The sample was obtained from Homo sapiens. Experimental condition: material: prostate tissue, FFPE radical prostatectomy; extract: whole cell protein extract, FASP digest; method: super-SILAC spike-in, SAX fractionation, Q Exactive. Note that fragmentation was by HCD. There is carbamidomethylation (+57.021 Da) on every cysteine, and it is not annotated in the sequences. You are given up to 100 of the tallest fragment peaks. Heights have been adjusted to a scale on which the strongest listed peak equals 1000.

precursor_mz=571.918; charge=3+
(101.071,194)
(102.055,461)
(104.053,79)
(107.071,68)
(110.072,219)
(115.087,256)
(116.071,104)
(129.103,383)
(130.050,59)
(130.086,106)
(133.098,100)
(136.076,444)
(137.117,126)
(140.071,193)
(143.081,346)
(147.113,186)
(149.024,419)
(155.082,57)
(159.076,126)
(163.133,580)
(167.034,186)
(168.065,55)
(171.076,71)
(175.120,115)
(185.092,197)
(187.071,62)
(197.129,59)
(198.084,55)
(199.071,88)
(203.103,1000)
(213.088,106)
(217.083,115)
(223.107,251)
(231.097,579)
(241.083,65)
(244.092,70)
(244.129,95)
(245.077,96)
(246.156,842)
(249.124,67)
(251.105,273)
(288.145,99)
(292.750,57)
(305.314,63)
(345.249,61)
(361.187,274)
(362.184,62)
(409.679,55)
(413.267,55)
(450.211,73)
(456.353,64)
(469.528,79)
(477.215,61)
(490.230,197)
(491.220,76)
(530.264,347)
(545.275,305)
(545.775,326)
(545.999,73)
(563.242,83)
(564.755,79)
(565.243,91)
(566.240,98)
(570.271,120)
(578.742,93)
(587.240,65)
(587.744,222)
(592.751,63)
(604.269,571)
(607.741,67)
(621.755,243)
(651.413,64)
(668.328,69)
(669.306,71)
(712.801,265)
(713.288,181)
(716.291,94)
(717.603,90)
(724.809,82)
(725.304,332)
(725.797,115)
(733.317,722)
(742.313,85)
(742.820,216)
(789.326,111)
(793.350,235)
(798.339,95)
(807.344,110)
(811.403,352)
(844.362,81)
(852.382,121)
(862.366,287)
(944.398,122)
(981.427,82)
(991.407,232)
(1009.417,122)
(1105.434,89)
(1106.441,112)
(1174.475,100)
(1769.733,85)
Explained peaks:
175.120,y1
246.156,y2
361.187,y3
490.230,y4
604.269,y5
733.317,y6
862.366,y7
991.407,y8
1105.434,y9
621.755,y10++
742.313,y12++
231.097,b2
852.382,b7
981.427,b8
491.220,b8++
587.240,y5-NH3
716.291,y6-NH3
798.339,y13-NH3++
213.088,b2-H2O
725.797,b12-H2O++
203.103,a2
566.240,p-NH3+++
101.071,immonium Q
102.055,immonium E
110.072,immonium H
1106.441,y9 13C
Possible identities: {"TEQLHNEEENEDAR": "confident, 99%"}
Formula: C67H104N22O31 | Theoretical neutral mass: 1712.7238 Da | Backbone bonds with an ion: 11 of 13 | Source protein: Proton-transporting V-type ATPase complex assembly regulator TMEM9 (TMEM9, Q9P0T7) | Position in protein: 123-136 | Measured neutral mass: 1712.732 Da | Residues the ladder does not order: T1-E2, Q3-L4